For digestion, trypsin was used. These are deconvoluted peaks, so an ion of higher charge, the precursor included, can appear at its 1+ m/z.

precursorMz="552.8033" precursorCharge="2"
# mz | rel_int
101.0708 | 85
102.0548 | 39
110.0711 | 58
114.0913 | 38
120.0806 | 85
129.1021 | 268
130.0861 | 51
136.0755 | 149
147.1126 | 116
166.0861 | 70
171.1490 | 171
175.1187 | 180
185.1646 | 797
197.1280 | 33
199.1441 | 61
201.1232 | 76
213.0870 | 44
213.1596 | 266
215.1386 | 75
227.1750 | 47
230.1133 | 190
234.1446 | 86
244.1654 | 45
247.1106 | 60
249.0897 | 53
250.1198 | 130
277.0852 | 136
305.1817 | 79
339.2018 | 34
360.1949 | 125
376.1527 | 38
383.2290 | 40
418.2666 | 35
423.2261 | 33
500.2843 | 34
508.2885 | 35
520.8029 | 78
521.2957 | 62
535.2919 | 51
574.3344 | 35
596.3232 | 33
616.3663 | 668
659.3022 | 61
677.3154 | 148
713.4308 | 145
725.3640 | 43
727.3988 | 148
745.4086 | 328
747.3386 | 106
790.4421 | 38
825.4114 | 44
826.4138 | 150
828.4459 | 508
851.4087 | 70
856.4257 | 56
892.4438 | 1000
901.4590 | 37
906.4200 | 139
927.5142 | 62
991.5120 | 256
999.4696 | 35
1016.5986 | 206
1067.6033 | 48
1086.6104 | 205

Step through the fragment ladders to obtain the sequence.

The precursor ion at m/z 552.8033 carries charge 2+, so its neutral mass is 1103.592 Da.

y series, reading in from the C-terminus, initial value water plus a proton (19.018):
y1 147.1126: +128.0948 = K
y2 234.1446: +87.0320 = S
y3 305.1817: +71.0371 = A
y4 418.2666: +113.0849 = L/I
y6 616.3663: +198.0997 = a gap (could be P + T, in either order)
y7 745.4086: +129.0423 = E
y8 892.4438: +147.0352 = M(+15.99)
y9 991.5120: +99.0682 = V
Beyond the last y ion, up to the whole peptide (MH+): 113.09 = L/I

b series | from N-terminus | start H+ (1.007):
b2 213.1596: +212.1523 = a gap (could be L/I + V, in either order)
b3 360.1949: +147.0353 = M(+15.99)

Together the steps give LVM[+15.9949]E[198.0997]LASK, with each open stretch written as its mass. L = Leu or Ile.

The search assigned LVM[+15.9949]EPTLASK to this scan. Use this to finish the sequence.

198.0997 = PT (calculated 198.100)
Total: 1103.590 Da calculated, 1103.592 Da from the precursor.

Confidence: 99%
Marked peaks: 892.4438 y8 | 185.1646 a2 | 616.3663 y6 | 828.4459 y8-CH4SO | 745.4086 y7 | 129.1021 y1-H2O | 213.1596 b2 | 991.5120 y9 | 727.3988 y7-H2O | 277.0852 M[+15.9949]E internal | 360.1949 b3 | 147.1126 y1 | 234.1446 y2 | 305.1817 y3 | 520.8029 precursor-CH4SO 2+ | 215.1386 TL internal | 927.5142 y9-CH4SO | 247.1106 VM[+15.9949] internal | 249.0897 M[+15.9949]E-CO internal | 130.0861 y1-NH3 | 383.2290 PTLA internal | 102.0548 immonium E | 376.1527 VM[+15.9949]E internal | 418.2666 y4 | 197.1280 TL-H2O internal